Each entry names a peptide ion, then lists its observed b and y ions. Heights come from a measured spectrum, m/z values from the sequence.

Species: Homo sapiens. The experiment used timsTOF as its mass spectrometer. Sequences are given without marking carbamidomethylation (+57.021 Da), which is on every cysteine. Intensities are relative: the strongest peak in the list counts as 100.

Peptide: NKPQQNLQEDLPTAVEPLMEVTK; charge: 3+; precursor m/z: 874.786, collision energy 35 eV
1) 340.198 / 70 b3
2) 476.254 / 20 b8^2
3) 476.271 / 100 y4
4) 540.775 / 43 b9^2
5) 558.802 / 36 y10^2
6) 596.315 / 46 b5
7) 598.289 / 56 b10^2
8) 607.312 / 40 y5
9) 609.326 / 92 y11^2
10) 654.831 / 22 b11^2
11) 657.852 / 64 y12^2
12) 710.358 / 26 b6
13) 714.394 / 47 y13^2
14) 720.396 / 34 y6
15) 753.881 / 74 b13^2
16) 789.400 / 36 b14^2
17) 817.449 / 47 y7
18) 823.442 / 29 b7
19) 838.934 / 49 b15^2
20) 903.455 / 71 b16^2
21) 946.491 / 55 y8
22) 951.501 / 62 b8
23) 1008.523 / 37 b18^2
24) 1014.022 / 28 y18^2
25) 1045.560 / 28 y9
26) 1116.597 / 41 y10
27) 1195.570 / 50 b10
28) 1308.654 / 15 b11
29) 1314.697 / 39 y12

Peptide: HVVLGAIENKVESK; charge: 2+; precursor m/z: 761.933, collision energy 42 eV
1) 234.145 / 57 y2
2) 237.135 / 100 b2
3) 336.203 / 19 b3
4) 363.187 / 80 y3
5) 449.287 / 79 b4
6) 462.256 / 61 y4
7) 506.309 / 85 b5
8) 577.346 / 61 b6
9) 590.351 / 70 y5
10) 690.430 / 50 b7
11) 704.394 / 39 y6
12) 819.472 / 42 b8
13) 833.436 / 55 y7
14) 933.515 / 27 b9
15) 1017.557 / 57 y9
16) 1074.579 / 53 y10
17) 1187.663 / 21 y11
18) 1286.731 / 44 y12

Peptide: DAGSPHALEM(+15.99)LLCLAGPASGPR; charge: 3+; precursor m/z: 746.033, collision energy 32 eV
1) 513.221 / 74 b10^2
2) 626.306 / 29 b12^2
3) 744.371 / 68 y14^2
4) 749.358 / 43 b8
5) 798.381 / 47 b15^2
6) 800.913 / 43 y15^2
7) 982.964 / 67 b20^2
8) 1025.514 / 100 y20^2

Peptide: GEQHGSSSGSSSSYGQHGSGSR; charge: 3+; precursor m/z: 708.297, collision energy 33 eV
1) 300.646 / 100 y6^2
2) 319.172 / 65 y3
3) 452.189 / 51 b4
4) 463.226 / 40 y5
5) 501.200 / 90 b11^2
6) 518.234 / 65 y10^2
7) 596.242 / 43 b6
8) 600.285 / 54 y6
9) 677.293 / 63 y14^2
10) 728.343 / 22 y7
11) 807.841 / 43 y17^2
12) 836.351 / 54 y18^2
13) 859.344 / 44 b18^2
14) 948.428 / 28 y9
15) 1122.492 / 22 y11